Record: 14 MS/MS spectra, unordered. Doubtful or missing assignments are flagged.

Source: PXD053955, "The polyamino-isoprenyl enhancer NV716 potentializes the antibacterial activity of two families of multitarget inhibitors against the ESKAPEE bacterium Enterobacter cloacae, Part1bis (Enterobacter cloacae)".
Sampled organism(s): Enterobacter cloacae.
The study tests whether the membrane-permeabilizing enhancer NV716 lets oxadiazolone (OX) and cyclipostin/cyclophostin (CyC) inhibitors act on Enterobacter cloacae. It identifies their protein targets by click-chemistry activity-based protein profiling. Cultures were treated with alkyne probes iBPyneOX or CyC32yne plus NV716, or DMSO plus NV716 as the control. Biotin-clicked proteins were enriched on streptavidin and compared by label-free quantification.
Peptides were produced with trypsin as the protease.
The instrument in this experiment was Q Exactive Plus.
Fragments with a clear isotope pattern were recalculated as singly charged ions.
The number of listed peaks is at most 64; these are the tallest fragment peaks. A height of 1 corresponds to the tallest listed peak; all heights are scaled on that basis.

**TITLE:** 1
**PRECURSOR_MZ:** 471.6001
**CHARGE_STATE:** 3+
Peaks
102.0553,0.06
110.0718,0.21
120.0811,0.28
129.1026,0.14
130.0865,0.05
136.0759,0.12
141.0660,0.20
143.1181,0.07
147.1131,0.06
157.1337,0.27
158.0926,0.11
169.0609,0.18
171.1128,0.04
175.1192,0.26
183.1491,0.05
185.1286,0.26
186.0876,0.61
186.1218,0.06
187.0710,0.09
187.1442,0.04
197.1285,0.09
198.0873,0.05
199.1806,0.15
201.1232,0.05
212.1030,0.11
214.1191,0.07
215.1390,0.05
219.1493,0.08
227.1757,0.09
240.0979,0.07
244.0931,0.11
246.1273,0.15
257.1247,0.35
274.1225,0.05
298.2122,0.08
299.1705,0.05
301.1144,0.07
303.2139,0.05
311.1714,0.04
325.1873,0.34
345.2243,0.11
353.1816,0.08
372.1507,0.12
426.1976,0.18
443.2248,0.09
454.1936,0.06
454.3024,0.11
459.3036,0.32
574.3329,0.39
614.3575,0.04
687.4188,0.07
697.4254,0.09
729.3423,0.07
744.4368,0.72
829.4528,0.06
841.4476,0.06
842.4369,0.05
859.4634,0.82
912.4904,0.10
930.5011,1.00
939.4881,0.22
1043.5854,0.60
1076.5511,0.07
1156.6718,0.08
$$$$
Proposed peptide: unidentified

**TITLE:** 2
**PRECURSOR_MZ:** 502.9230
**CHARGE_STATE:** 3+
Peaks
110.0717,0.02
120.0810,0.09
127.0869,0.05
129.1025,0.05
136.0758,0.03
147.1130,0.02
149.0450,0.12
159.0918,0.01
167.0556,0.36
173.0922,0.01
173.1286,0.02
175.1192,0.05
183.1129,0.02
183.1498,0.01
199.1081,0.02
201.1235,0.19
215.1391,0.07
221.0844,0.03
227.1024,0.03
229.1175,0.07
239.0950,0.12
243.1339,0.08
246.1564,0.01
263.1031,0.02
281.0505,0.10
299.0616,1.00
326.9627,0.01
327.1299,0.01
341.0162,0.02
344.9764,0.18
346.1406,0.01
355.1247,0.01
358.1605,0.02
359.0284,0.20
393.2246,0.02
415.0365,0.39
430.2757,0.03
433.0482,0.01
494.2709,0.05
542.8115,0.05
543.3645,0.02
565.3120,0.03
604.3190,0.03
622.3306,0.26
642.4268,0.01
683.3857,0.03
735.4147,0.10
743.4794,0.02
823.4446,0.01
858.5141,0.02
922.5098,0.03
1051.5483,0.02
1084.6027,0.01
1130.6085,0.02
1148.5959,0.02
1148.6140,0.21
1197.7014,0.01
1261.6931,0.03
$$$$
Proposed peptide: none found

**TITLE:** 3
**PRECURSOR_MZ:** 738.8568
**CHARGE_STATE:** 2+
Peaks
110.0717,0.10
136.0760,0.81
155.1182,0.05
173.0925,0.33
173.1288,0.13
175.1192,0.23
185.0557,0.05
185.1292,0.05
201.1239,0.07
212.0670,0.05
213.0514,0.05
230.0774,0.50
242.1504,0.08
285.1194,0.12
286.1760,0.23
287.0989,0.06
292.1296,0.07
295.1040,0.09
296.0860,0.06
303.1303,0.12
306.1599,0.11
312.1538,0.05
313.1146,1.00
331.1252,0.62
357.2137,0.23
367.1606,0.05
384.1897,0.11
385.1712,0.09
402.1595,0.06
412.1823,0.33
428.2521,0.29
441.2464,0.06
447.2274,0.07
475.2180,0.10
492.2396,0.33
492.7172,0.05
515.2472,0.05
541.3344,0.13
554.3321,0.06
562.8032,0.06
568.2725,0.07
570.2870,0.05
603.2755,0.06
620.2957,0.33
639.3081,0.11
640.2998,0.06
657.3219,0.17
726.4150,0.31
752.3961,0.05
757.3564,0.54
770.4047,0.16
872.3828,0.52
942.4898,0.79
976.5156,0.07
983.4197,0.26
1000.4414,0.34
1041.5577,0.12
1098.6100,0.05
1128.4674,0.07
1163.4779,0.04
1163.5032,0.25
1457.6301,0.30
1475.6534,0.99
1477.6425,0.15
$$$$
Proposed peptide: unassigned

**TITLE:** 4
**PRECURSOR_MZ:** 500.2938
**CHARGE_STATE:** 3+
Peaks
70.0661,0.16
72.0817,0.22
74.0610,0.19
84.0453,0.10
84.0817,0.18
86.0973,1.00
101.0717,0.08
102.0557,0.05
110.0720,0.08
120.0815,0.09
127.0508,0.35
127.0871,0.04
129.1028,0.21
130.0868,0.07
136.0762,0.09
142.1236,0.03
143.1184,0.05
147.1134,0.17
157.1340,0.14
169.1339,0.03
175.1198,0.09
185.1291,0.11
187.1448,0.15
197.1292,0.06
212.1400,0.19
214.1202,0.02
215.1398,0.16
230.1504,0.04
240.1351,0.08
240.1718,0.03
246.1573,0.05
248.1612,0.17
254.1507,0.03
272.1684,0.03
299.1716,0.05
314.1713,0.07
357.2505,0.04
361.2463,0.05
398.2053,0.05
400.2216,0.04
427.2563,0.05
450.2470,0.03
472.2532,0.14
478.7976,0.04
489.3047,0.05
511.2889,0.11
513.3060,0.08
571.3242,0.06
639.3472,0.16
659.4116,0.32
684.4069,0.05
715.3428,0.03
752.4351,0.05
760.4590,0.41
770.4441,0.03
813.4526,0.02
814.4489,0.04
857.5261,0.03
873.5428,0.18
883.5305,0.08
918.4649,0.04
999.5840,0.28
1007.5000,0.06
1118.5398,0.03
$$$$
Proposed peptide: none found

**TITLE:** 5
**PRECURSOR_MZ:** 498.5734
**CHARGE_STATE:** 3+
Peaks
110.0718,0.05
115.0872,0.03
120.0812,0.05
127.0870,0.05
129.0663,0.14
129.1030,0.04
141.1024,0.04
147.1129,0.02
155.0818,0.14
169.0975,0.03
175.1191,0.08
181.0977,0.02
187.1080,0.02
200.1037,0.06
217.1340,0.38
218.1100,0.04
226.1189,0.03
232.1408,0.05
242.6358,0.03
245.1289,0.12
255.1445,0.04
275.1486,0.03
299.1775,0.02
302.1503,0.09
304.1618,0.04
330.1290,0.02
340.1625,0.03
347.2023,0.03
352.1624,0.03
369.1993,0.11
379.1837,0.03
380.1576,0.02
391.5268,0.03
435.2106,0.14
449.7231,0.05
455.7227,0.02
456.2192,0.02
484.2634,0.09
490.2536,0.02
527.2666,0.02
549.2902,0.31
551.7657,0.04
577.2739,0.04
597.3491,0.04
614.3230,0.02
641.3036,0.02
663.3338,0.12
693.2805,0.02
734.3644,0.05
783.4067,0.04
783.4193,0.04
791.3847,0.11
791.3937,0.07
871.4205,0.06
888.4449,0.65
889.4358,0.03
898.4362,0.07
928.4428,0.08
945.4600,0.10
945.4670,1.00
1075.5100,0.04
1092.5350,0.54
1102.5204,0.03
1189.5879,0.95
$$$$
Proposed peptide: no reliable match

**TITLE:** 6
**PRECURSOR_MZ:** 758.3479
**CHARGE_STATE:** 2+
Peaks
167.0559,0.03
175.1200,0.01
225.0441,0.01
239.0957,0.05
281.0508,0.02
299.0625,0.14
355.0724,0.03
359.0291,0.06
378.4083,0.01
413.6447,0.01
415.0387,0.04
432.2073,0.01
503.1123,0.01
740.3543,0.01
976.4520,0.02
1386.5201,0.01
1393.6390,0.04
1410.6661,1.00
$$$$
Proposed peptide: none found

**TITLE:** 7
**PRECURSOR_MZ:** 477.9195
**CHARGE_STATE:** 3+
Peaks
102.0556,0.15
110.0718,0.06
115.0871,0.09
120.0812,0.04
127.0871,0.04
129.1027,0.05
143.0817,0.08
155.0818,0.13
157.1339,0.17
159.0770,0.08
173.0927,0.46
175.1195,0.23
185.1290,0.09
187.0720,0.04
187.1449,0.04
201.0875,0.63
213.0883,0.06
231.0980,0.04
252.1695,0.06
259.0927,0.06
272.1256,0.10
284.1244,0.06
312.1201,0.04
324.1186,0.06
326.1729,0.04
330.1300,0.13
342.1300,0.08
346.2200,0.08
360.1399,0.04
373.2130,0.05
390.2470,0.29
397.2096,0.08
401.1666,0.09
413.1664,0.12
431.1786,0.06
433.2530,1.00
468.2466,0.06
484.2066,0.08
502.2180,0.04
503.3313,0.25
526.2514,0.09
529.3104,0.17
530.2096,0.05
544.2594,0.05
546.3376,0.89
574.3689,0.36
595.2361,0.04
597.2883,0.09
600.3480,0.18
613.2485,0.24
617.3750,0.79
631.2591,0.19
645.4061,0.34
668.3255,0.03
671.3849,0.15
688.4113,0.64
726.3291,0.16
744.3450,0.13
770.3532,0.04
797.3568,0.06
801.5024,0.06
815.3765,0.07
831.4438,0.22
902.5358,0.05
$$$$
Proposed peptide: no reliable match

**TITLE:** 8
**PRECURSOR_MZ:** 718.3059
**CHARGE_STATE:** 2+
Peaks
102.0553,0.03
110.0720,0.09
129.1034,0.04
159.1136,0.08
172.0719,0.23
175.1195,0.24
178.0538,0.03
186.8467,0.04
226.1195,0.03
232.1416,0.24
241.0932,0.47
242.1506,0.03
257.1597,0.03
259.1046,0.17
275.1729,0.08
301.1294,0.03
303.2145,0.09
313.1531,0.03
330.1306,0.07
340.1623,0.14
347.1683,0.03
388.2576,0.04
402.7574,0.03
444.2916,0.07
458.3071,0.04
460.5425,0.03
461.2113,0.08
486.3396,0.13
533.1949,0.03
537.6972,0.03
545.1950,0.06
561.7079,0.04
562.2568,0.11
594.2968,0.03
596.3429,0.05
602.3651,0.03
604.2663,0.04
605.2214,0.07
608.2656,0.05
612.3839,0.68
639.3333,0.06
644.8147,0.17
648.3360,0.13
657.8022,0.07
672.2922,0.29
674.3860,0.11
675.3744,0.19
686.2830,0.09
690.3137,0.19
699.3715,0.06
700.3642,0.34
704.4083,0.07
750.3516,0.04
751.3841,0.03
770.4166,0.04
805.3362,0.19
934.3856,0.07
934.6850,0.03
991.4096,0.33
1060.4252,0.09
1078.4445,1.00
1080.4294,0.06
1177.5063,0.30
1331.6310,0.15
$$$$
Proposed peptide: no confident match

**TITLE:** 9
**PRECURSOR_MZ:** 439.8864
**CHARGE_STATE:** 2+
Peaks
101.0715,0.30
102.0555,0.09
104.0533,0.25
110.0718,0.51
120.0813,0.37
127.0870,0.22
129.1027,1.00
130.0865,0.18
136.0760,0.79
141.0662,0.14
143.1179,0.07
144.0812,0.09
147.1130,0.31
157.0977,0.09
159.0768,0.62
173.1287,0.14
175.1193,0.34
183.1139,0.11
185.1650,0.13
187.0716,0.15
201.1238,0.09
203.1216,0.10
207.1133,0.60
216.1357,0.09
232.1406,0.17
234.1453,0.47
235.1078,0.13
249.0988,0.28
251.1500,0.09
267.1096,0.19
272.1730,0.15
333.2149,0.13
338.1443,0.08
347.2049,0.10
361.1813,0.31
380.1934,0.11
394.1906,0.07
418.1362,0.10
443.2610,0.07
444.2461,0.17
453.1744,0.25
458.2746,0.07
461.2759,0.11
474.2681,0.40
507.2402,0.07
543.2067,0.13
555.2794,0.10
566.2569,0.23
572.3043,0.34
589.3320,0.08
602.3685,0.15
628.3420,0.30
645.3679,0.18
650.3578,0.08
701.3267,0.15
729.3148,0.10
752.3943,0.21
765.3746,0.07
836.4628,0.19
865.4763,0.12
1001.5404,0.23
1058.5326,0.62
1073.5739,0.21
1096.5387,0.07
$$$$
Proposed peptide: no peptide assigned

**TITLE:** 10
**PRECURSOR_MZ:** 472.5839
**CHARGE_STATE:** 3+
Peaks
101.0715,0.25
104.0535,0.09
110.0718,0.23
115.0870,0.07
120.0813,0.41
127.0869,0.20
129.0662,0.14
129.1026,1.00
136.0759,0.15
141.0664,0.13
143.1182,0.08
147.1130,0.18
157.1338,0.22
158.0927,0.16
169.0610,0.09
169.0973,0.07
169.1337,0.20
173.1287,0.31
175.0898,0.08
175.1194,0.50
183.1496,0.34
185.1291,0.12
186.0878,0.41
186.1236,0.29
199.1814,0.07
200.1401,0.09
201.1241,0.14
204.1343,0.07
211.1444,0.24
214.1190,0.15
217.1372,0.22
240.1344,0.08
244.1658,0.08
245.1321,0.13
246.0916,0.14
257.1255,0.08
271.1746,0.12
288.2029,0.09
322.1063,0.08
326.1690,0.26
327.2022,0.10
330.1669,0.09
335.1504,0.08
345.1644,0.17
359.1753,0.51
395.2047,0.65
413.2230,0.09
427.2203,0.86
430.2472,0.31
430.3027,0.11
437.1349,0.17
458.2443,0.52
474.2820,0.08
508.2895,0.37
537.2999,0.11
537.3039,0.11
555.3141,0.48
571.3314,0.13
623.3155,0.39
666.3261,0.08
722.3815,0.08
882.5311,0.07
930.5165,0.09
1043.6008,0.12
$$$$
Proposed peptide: no confident match

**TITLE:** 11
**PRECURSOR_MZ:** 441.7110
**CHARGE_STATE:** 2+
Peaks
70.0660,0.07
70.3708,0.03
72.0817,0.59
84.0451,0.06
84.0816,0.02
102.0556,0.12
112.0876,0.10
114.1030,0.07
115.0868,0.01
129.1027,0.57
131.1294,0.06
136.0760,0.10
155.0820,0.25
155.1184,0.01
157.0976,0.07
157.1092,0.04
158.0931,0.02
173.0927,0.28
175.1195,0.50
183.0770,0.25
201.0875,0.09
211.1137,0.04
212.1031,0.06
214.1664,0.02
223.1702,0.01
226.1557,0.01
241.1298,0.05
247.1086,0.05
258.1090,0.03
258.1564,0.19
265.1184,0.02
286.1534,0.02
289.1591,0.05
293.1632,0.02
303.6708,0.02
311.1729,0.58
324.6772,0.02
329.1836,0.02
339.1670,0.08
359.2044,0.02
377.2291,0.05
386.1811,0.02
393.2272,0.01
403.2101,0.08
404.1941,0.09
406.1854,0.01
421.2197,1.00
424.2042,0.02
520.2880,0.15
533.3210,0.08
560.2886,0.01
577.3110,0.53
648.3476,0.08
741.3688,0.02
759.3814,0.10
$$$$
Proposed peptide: no confident match

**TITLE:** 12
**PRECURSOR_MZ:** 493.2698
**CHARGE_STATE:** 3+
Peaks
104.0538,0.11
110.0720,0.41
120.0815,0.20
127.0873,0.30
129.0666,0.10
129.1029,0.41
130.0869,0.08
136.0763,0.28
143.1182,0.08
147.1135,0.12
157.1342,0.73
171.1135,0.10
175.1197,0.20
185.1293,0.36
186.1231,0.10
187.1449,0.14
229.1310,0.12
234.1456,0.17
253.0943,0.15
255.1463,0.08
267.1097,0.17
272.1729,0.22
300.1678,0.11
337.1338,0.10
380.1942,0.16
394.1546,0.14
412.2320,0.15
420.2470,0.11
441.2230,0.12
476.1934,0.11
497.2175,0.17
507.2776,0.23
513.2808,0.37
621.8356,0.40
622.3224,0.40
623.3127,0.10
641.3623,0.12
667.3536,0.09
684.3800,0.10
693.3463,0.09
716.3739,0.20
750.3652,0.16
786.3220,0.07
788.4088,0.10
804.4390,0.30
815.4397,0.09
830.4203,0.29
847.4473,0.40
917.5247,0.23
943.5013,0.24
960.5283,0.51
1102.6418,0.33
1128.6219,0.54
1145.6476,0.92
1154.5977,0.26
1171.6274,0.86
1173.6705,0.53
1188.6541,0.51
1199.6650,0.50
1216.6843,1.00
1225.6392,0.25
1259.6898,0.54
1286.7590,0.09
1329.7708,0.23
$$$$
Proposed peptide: no reliable match

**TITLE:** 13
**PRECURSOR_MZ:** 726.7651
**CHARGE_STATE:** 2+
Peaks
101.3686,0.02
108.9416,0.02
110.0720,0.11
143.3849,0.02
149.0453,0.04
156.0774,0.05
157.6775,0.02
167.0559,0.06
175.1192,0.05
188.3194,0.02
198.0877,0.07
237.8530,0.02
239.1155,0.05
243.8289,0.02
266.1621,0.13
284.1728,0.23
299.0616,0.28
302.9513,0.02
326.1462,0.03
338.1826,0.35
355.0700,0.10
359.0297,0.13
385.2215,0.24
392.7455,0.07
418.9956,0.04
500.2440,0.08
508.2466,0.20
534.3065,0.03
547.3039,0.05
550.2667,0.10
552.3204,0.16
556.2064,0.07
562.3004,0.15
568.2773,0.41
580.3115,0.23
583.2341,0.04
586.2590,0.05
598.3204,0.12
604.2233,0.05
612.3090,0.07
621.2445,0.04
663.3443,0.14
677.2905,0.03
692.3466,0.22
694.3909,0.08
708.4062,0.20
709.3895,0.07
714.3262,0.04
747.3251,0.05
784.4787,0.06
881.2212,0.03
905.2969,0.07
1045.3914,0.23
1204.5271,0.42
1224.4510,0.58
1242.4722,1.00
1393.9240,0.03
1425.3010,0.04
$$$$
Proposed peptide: no reliable match

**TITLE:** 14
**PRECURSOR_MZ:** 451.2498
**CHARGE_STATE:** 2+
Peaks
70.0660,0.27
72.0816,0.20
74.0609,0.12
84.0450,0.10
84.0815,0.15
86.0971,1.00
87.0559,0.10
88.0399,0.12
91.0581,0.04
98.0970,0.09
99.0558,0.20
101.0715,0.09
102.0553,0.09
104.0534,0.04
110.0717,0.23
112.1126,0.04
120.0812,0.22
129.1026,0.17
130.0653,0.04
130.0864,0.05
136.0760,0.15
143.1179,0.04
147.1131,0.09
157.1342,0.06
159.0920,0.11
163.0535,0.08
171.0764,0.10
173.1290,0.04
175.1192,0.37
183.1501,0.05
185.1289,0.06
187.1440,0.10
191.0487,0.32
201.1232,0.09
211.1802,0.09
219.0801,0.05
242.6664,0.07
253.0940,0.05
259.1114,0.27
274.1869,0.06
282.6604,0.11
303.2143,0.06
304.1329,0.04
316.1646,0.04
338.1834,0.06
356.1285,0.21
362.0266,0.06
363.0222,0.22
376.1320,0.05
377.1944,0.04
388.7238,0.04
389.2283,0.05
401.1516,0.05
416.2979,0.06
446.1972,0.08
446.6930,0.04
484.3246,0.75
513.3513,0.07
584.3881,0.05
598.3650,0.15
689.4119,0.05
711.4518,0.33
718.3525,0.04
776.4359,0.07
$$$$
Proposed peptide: unidentified